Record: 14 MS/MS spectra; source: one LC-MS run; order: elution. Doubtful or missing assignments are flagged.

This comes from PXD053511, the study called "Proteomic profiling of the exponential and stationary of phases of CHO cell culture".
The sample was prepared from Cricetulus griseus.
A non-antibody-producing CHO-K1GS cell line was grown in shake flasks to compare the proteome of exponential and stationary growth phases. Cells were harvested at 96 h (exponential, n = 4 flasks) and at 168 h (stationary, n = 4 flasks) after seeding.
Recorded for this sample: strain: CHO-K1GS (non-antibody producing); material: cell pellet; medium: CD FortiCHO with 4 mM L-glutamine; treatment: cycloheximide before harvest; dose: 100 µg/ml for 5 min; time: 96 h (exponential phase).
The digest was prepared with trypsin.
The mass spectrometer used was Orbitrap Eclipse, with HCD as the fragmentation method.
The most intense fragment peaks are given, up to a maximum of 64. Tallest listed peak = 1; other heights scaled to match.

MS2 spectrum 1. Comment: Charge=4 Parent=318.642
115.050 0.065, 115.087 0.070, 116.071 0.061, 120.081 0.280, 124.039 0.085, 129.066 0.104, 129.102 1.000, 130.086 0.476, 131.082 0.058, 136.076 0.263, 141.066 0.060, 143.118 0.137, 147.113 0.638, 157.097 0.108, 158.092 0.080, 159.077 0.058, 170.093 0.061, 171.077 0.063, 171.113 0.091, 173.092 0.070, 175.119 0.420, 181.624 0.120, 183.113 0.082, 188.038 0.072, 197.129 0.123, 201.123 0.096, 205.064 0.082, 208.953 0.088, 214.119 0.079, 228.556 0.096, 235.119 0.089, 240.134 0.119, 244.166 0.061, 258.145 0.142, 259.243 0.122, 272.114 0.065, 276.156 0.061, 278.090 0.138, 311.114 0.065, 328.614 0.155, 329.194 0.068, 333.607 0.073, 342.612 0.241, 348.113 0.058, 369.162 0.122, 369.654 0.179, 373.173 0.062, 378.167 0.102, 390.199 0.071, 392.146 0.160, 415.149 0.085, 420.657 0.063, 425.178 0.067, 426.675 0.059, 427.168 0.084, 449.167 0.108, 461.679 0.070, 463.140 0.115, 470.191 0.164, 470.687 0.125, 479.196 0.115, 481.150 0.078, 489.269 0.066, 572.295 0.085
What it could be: {"VGGTSDVEVNEK and a calcium ion in place of two protons (+37.947 Da), position not fixed by the fragments": "90%"}
Peaks accounted for: [(129.102, "a2"), (147.113, "y1"), (130.086, "y1-NH3"), (369.654, "y6-NH3²⁺"), (470.191, "y8-H2O²⁺"), (258.145, "y2-H2O"), (470.687, "y8-NH3²⁺"), (369.162, "y6-H2O²⁺"), (479.196, "y8²⁺"), (157.097, "b2"), (378.167, "y6²⁺"), (427.168, "y7-NH3²⁺"), (214.119, "b3"), (390.199, "y3"), (489.269, "y4"), (115.050, "GG internal"), (373.173, "y3-NH3"), (276.156, "y2"), (141.066, "GT-H2O internal"), (426.675, "y7-H2O²⁺"), (131.082, "GT-CO internal"), (159.077, "GT internal")]

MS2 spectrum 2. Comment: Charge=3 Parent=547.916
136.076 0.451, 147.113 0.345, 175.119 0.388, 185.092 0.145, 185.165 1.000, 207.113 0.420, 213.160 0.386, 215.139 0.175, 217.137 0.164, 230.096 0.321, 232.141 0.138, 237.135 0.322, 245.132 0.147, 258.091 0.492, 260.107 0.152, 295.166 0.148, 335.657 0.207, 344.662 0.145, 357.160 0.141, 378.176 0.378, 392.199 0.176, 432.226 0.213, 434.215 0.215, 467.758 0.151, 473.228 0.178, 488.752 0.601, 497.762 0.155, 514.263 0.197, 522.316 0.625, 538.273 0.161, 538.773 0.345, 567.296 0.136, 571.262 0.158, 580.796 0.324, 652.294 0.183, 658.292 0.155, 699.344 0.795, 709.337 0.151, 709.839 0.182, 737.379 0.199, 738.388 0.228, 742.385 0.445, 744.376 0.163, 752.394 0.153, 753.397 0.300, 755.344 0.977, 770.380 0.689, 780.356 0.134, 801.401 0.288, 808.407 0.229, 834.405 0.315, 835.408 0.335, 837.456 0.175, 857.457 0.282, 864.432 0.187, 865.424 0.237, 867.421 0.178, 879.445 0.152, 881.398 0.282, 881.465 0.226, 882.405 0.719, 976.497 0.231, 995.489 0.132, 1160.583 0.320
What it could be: {"AADEALNAMPSN[Deamidated]GSHR": "65%"}
Peaks accounted for: [(755.344, "y7"), (175.119, "y1"), (378.176, "y7²⁺"), (658.292, "y6")]

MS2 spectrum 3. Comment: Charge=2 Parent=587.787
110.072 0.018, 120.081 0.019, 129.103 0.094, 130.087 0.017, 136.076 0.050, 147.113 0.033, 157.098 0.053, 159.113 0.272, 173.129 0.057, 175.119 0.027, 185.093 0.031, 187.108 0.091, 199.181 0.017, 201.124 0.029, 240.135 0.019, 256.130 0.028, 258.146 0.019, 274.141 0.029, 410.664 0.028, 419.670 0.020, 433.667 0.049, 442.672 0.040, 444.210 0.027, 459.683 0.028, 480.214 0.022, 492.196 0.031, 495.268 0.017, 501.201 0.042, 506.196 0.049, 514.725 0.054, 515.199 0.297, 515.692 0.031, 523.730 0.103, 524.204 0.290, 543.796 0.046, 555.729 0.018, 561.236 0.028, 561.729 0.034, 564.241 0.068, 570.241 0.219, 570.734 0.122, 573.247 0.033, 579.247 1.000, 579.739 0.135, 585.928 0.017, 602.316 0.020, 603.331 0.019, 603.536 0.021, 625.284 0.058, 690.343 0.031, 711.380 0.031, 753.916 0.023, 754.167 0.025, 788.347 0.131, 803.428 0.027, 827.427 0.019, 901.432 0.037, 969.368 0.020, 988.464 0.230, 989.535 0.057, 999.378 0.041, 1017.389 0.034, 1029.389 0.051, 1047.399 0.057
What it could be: {"SVSLYYT[Formyl]GEK": "85%"}
Modifications: formylation on T7
Share of listed intensity explained: 24%
Cleavages seen: 5 of 9
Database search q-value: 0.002
Peaks accounted for: [(159.113, "a2"), (988.464, "y8"), (788.347, "y6"), (129.103, "y1-H2O"), (187.108, "b2"), (625.284, "y5"), (136.076, "Y immonium"), (901.432, "y7"), (147.113, "y1"), (274.141, "b3"), (256.130, "b3-H2O"), (444.210, "y4-H2O"), (258.146, "y2-H2O"), (130.087, "y1-NH3")]

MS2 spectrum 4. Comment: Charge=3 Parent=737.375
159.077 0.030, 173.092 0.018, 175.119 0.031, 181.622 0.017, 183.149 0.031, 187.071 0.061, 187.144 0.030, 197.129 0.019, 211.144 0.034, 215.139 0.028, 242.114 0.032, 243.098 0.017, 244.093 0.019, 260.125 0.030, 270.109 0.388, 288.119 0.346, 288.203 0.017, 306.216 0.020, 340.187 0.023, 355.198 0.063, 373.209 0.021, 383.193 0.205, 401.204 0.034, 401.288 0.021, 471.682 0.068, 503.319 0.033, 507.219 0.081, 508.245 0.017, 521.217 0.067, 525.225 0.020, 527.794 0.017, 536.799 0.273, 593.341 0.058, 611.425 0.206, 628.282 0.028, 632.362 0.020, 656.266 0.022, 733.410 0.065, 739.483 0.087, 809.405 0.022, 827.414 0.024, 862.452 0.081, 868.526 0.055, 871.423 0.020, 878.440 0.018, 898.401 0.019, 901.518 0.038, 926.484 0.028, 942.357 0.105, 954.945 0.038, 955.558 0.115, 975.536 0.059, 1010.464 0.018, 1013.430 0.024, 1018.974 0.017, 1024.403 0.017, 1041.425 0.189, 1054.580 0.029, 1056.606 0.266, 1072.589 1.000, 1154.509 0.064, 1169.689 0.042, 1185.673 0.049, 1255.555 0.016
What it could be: {"C[Carbamidomethyl]NLHMN[Deamidated]GNVITSEQPILLR": "90%", "C[Carbamidomethyl]NLHMNGN[Deamidated]VITSEQPILLR": "10%"}
Positional isomers that this scan does not fully resolve.
Modifications: carbamidomethylation on C1 and deamidation on N6
Share of listed intensity explained: 32%
Cleavages seen: 12 of 18
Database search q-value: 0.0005
Peaks accounted for for the first candidate: [(1056.606, "y9"), (611.425, "y5"), (1041.425, "b9"), (955.558, "y8"), (942.357, "b8"), (739.483, "y6"), (507.219, "b4-H2O"), (471.682, "b8²⁺"), (521.217, "b9²⁺"), (1154.509, "b10"), (868.526, "y7"), (1169.689, "y10"), (175.119, "y1"), (628.282, "b11²⁺"), (1013.430, "a9"), (656.266, "b5"), (401.288, "y3"), (306.216, "y5²⁺"), (525.225, "b4"), (1024.403, "b9-NH3"), (288.203, "y2"), (1255.555, "b11")]

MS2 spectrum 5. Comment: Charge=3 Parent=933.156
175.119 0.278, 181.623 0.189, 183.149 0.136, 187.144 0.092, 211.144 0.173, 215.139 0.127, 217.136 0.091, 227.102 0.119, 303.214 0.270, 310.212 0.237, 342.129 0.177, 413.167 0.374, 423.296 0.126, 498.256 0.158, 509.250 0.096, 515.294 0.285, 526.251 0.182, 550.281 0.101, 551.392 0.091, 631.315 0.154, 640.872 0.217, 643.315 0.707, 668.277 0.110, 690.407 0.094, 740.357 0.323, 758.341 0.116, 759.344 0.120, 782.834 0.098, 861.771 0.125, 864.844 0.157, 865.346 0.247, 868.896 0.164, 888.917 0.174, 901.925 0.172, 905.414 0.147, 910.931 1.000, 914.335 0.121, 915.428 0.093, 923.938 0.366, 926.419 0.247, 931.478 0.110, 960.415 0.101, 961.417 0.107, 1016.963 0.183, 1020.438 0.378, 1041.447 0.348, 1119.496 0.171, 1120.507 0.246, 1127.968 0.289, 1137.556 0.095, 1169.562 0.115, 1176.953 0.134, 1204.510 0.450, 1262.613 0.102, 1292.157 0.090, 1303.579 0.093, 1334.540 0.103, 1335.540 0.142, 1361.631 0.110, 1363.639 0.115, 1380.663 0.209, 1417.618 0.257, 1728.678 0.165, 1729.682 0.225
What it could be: {"LTPLVLKPFGNSINVYN[Deamidated]GEPEHTEK": "90%"}
Modifications: deamidation on N17
Share of listed intensity explained: 26%
Cleavages seen: 9 of 24
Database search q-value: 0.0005
Peaks accounted for: [(1204.510, "y10"), (413.167, "GEPE internal"), (1041.447, "y9"), (740.357, "y6"), (1417.618, "y12"), (926.419, "y8"), (310.212, "PLV internal"), (1016.963, "y18²⁺"), (215.139, "b2"), (423.296, "PLVL internal"), (861.771, "y23³⁺"), (1137.556, "y20²⁺"), (1303.579, "y11"), (187.144, "a2"), (551.392, "PLVLK internal"), (1292.157, "y23²⁺")]

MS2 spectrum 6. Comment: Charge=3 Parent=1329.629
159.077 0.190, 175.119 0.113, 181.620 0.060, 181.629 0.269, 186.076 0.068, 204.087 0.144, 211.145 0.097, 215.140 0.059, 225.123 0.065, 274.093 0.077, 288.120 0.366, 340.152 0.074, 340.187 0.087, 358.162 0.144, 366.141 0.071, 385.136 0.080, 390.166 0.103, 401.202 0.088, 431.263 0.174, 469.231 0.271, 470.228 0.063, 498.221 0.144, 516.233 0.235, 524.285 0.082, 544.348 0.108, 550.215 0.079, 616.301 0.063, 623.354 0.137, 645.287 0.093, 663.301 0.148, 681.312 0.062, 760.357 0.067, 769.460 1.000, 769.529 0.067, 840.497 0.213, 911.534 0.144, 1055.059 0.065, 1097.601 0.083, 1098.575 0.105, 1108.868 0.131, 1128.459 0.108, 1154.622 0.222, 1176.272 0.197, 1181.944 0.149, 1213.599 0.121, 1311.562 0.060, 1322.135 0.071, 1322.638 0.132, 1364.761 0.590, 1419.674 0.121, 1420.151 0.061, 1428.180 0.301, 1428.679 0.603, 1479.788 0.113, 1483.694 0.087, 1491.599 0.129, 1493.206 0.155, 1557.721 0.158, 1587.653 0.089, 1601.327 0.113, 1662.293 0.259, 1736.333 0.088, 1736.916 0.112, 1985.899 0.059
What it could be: {"SAELDFPLEEPDSMGGDSGSLDEKDPLGGEAAPGALGQVK isolated at M+1": "99%"}
Modifications: none
Share of listed intensity explained: 69%
Cleavages seen: 20 of 39
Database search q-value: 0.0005
Peaks accounted for: [(769.460, "y8"), (1428.679, "y30²⁺ 13C"), (1364.761, "y15"), (288.120, "b3"), (1428.180, "y30²⁺"), (469.231, "PLEE internal"), (1662.293, "y34²⁺"), (516.233, "b5"), (1154.622, "y13"), (840.497, "y9"), (159.077, "b2"), (431.263, "y4"), (663.301, "b6"), (358.162, "ELD internal"), (498.221, "b5-H2O"), (911.534, "y10"), (1322.638, "y28²⁺ 13C"), (1419.674, "y30-NH3²⁺"), (1479.788, "y16"), (1736.916, "y18"), (544.348, "y5"), (1098.575, "y23²⁺"), (211.145, "PL internal"), (645.287, "b6-H2O"), (401.202, "b4"), (1483.694, "y31-H2O²⁺"), (340.187, "PLE internal"), (1097.601, "y12"), (524.285, "PGALGQ internal"), (340.152, "ELD-H2O internal"), (1322.135, "y28²⁺"), (760.357, "b7"), (1055.059, "y22²⁺"), (470.228, "EKDP internal"), (681.312, "PLEEPD internal"), (1311.562, "b25²⁺")]

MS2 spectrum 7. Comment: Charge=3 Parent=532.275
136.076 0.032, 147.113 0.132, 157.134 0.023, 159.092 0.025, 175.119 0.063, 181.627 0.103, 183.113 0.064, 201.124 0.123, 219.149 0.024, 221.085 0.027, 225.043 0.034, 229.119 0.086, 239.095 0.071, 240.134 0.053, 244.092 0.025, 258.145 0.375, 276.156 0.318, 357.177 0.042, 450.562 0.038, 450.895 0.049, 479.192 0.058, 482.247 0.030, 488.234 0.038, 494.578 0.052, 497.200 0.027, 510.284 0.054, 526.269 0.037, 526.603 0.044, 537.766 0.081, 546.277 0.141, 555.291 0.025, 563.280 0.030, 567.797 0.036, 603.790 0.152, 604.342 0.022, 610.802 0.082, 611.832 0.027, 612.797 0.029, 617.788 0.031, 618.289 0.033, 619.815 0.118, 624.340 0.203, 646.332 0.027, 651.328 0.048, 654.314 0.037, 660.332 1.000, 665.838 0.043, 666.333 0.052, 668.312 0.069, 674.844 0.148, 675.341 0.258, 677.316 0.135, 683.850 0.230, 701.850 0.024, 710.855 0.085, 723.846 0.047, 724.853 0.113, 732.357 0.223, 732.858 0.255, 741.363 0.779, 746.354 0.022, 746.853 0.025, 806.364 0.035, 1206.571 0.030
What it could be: {"LDQLIYIPLPDEK + a calcium ion in place of two protons (+37.947 Da) (site open)": "90%"}
Peaks accounted for: [(741.363, "y12²⁺"), (258.145, "y2-H2O"), (276.156, "y2"), (675.341, "y11-NH3²⁺"), (732.858, "y12-NH3²⁺"), (683.850, "y11²⁺"), (732.357, "y12-H2O²⁺"), (674.844, "y11-H2O²⁺"), (147.113, "y1"), (201.124, "a2"), (619.815, "y10²⁺"), (229.119, "b2"), (494.578, "y12³⁺"), (526.603, "p-NH3³⁺"), (357.177, "b3"), (526.269, "p-H2O³⁺"), (136.076, "Y immonium"), (563.280, "y9²⁺"), (244.092, "DQ internal")]

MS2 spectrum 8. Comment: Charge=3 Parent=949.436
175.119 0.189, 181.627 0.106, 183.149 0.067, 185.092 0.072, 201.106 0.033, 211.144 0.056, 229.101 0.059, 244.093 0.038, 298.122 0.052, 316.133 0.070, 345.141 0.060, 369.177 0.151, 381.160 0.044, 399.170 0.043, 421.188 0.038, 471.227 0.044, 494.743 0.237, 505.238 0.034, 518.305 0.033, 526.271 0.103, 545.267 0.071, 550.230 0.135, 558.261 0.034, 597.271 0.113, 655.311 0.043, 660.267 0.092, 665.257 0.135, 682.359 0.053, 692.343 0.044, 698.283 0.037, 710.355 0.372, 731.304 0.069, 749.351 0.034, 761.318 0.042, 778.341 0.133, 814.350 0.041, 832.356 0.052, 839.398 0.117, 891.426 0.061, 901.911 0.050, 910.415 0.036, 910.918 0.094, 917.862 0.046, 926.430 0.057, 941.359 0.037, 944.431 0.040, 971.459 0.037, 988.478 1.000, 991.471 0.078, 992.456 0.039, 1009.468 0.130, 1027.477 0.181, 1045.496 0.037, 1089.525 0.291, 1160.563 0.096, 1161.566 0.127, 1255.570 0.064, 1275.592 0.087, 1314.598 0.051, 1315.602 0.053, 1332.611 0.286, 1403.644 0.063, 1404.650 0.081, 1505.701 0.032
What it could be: {"PSPSPMIESTPMSTAGDATPLLDEMDR": "99%"}
Modifications: none
Share of listed intensity explained: 84%
Cleavages seen: 20 of 26
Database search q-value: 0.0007
Peaks accounted for: [(988.478, "y8"), (710.355, "b7"), (1089.525, "y9"), (1332.611, "y12"), (494.743, "y8²⁺"), (175.119, "y1"), (1027.477, "b10"), (369.177, "b4"), (665.257, "y5"), (550.230, "y4"), (778.341, "y6"), (1009.468, "b10-H2O"), (1161.566, "y10 13C"), (839.398, "b8"), (597.271, "b6"), (526.271, "PSPMI internal"), (1160.563, "y10"), (1275.592, "y11"), (1404.650, "y13 13C"), (185.092, "b2"), (545.267, "y9²⁺"), (316.133, "SPM internal"), (183.149, "PL-CO internal"), (1255.570, "b12"), (1403.644, "y13"), (891.426, "y7"), (345.141, "TAGD internal"), (229.101, "PM internal"), (926.430, "b9"), (211.144, "PL internal"), (682.359, "a7"), (1315.602, "y12-H2O 13C"), (298.122, "SPM-H2O internal"), (1314.598, "y12-H2O"), (471.227, "PMIE internal"), (692.343, "b7-H2O"), (381.160, "y6-NH3²⁺"), (655.311, "PSPMIE internal"), (761.318, "y6-NH3"), (244.093, "AGD internal"), (421.188, "y3"), (971.459, "y8-NH3"), (910.415, "y17²⁺"), (558.261, "PMIES internal"), (201.106, "PM-CO internal")]

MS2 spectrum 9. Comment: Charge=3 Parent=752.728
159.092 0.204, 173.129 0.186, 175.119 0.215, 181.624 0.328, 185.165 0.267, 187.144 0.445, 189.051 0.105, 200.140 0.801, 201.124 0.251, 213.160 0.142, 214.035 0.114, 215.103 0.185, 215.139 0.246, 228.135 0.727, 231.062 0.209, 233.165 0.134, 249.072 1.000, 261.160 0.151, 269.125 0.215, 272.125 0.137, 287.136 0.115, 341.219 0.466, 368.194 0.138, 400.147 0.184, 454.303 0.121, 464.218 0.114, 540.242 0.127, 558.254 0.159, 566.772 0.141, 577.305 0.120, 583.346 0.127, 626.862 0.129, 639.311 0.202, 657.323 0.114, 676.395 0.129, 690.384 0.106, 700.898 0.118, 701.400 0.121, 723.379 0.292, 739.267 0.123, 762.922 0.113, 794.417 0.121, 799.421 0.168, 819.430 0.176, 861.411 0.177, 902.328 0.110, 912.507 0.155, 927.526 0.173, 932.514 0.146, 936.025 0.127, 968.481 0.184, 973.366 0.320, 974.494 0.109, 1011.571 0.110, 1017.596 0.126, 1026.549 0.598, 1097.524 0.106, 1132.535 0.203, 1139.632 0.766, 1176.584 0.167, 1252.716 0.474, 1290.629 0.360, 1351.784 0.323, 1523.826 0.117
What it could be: {"NIILEEGKEILVGDVGQTVDD": "99%"}
Modifications: none
Share of listed intensity explained: 51%
Cleavages seen: 10 of 20
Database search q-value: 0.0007
Peaks accounted for: [(249.072, "y2"), (200.140, "a2"), (1139.632, "b10"), (228.135, "b2"), (1026.549, "b9"), (1252.716, "b11"), (341.219, "b3"), (1351.784, "b12"), (185.165, "LV-CO internal"), (201.124, "TV internal"), (269.125, "GQT-H2O internal"), (231.062, "y2-H2O"), (173.129, "TV-CO internal"), (215.103, "DV internal"), (213.160, "LV internal"), (272.125, "VGD internal"), (626.862, "b11²⁺"), (676.395, "b12²⁺"), (583.346, "b5"), (454.303, "b4"), (1523.826, "b14"), (287.136, "GQT internal")]

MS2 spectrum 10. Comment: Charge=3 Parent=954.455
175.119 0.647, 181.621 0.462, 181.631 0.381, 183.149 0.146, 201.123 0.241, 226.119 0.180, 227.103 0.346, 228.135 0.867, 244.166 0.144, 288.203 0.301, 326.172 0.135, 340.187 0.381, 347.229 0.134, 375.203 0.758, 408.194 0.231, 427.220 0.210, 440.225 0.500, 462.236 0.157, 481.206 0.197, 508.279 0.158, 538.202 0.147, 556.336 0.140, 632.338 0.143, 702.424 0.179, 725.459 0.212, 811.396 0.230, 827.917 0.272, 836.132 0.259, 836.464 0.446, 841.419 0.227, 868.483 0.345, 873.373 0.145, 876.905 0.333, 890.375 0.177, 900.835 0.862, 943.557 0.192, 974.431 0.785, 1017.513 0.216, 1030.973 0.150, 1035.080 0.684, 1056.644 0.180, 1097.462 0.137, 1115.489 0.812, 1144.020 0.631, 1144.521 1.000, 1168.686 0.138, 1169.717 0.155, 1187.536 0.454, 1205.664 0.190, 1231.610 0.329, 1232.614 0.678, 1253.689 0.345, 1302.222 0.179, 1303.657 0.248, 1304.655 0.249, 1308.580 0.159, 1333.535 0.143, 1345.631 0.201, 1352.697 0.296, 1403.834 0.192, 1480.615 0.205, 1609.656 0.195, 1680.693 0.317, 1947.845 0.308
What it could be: {"LNFLSPELPAVAEFSTNETMGHS[Formyl]ADR": "10%", "LNFLSPELPAVAEFS[Formyl]TNETMGHSADR": "10%", "LNFLSPELPAVAEFST[Formyl]NETMGHSADR": "5%", "LNFLSPELPAVAEFSTNET[Formyl]MGHSADR": "5%"}
Positional isomers that this scan does not fully resolve.
Peaks accounted for for the first candidate: [(1144.521, "y21²⁺ 13C"), (228.135, "b2"), (974.431, "y18²⁺"), (375.203, "b3"), (175.119, "y1"), (1144.020, "y21²⁺"), (1187.536, "y22²⁺"), (340.187, "PEL internal"), (1680.693, "y15"), (1947.845, "y18"), (427.220, "LSPE internal"), (1480.615, "y13"), (1609.656, "y14"), (508.279, "PELPA internal"), (462.236, "NFLS internal"), (1030.973, "y19²⁺"), (1333.535, "y12")]

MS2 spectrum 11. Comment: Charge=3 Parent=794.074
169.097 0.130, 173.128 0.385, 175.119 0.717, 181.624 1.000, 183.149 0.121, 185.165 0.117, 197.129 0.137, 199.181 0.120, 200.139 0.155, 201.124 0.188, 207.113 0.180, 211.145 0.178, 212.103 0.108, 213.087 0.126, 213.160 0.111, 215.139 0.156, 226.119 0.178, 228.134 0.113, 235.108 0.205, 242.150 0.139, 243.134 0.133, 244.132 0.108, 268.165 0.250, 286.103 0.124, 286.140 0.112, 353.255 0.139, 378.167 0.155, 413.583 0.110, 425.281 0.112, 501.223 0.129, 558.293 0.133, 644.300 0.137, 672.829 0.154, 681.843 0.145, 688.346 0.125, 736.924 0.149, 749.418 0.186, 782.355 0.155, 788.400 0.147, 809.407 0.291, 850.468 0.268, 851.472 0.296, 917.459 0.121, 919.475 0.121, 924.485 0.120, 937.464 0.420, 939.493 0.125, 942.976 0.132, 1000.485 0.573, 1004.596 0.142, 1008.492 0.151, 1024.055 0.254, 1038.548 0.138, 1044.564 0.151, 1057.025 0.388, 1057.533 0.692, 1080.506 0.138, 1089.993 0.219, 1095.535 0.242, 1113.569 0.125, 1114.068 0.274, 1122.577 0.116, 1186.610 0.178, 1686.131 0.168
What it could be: {"GPLLDDGALLQAVSAGATSPEFTK + a sodium ion in place of a proton (+21.982 Da) (site open)": "40%"}
Peaks accounted for: [(1057.533, "y21²⁺ 13C"), (1000.485, "y20²⁺"), (937.464, "y9"), (1057.025, "y21²⁺"), (809.407, "y7"), (1114.068, "y22²⁺ 13C"), (268.165, "b3"), (1095.535, "y11"), (1186.610, "b12"), (378.167, "EFT internal"), (1008.492, "y10"), (788.400, "p-NH3³⁺"), (242.150, "GAL internal"), (942.976, "y19²⁺"), (688.346, "y14-H2O²⁺"), (1113.569, "y22²⁺"), (286.140, "TSP internal")]

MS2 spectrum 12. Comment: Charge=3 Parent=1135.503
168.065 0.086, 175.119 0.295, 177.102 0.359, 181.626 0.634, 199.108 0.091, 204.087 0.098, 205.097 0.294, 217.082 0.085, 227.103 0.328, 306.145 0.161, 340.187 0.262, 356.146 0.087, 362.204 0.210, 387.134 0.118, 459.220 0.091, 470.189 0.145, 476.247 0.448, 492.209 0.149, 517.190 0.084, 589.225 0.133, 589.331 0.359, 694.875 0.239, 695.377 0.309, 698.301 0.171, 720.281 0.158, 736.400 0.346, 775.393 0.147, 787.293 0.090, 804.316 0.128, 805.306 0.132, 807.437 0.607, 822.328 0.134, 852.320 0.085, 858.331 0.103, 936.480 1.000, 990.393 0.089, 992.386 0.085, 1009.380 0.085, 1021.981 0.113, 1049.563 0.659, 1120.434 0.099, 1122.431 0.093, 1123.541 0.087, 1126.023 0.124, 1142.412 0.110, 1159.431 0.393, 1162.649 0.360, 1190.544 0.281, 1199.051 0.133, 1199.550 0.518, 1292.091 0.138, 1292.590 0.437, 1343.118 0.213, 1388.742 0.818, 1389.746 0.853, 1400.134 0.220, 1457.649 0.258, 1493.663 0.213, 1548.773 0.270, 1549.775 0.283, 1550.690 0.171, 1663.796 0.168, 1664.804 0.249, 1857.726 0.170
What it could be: {"GFTDADNTWEPEENLDC[Carbamidomethyl]PELIEAFLNSQK and a sodium ion in place of a proton (+21.982 Da), position not fixed by the fragments": "90%"}
Peaks accounted for: [(936.480, "y8"), (1389.746, "y12 13C"), (1388.742, "y12"), (1049.563, "y9"), (807.437, "y7"), (476.247, "y4"), (1159.431, "b10"), (1162.649, "y10"), (177.102, "a2"), (589.331, "y5"), (736.400, "y6"), (227.103, "PE internal"), (695.377, "y12²⁺ 13C"), (205.097, "b2"), (1549.775, "y13 13C"), (1190.544, "y20-NH3²⁺"), (1548.773, "y13"), (340.187, "PEL internal"), (1664.804, "y14 13C"), (694.875, "y12²⁺"), (362.204, "y3"), (698.301, "PEENLD internal"), (1663.796, "y14"), (306.145, "b3"), (492.209, "b5"), (470.189, "PEEN internal"), (1292.091, "y21²⁺"), (822.328, "b8"), (589.225, "b6-H2O"), (1199.051, "y20²⁺"), (805.306, "b8-NH3"), (804.316, "b8-H2O"), (387.134, "C[Carbamidomethyl]PE internal"), (1142.412, "b10-NH3"), (459.220, "y4-NH3"), (199.108, "PE-CO internal"), (990.393, "b9-H2O"), (356.146, "PEE internal"), (1123.541, "y19²⁺"), (217.082, "TD internal")]

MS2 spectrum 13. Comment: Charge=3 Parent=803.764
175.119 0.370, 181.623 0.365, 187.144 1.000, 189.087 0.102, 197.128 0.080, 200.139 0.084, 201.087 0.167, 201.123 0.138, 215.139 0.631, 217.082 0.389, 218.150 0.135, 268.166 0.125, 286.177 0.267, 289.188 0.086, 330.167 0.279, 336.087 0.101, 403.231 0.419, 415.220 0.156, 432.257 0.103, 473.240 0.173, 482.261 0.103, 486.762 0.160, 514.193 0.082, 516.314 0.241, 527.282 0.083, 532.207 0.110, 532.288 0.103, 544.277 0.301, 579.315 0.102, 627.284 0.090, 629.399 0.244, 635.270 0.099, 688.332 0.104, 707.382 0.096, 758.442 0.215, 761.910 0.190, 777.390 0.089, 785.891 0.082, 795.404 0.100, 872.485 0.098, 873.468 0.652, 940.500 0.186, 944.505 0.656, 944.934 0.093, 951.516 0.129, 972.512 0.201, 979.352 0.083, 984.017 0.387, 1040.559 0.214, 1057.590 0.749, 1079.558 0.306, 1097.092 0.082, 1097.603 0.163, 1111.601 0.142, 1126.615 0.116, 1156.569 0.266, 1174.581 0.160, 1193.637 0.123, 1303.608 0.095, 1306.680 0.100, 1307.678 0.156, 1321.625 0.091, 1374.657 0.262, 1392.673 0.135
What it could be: {"TIDYNPSVIKYLENRIWQR isolated at M+1": "30%", "SELLSPLLTLGQYPWAASLAEK, carrying a sodium ion in place of a proton (+21.982 Da) at an undetermined site": "15%"}
Different peptides fit this precursor.
Peaks accounted for for the first candidate: [(187.144, "a2"), (215.139, "b2"), (175.119, "y1"), (330.167, "b3"), (758.442, "y5"), (951.516, "b16-H2O²⁺"), (872.485, "y6"), (197.128, "b2-H2O")]

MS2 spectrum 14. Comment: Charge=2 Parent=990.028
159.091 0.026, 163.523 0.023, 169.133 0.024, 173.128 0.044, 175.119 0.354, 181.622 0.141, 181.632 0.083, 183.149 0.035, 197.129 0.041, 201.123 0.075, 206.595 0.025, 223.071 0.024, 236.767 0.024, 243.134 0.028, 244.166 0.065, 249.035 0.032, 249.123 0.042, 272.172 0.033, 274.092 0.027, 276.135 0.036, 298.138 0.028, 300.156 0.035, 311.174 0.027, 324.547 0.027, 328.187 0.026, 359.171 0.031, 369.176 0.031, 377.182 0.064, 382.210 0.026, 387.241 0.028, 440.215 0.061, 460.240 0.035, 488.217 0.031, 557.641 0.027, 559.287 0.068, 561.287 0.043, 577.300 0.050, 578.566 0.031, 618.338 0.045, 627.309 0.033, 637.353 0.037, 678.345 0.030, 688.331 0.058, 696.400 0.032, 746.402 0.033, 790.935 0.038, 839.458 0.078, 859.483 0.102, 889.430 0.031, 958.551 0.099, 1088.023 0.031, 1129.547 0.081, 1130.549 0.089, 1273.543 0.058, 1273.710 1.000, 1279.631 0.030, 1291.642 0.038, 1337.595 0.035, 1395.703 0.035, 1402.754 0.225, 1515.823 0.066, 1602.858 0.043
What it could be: {"GAFTSLEPFAVLQNLCIR": "99%"}
Modifications: none
Share of listed intensity explained: 60%
Cleavages seen: 10 of 17
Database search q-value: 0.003
Peaks accounted for: [(1273.710, "y11"), (175.119, "y1"), (1402.754, "y12"), (859.483, "y7"), (958.551, "y8"), (201.123, "SL internal"), (559.287, "b6-H2O"), (1515.823, "y13"), (377.182, "b4"), (688.331, "b7-H2O"), (577.300, "b6"), (618.338, "y5"), (173.128, "SL-CO internal"), (1602.858, "y14"), (249.123, "FT internal"), (637.353, "y11²⁺"), (276.135, "b3"), (746.402, "y6"), (359.171, "b4-H2O"), (243.134, "LE internal")]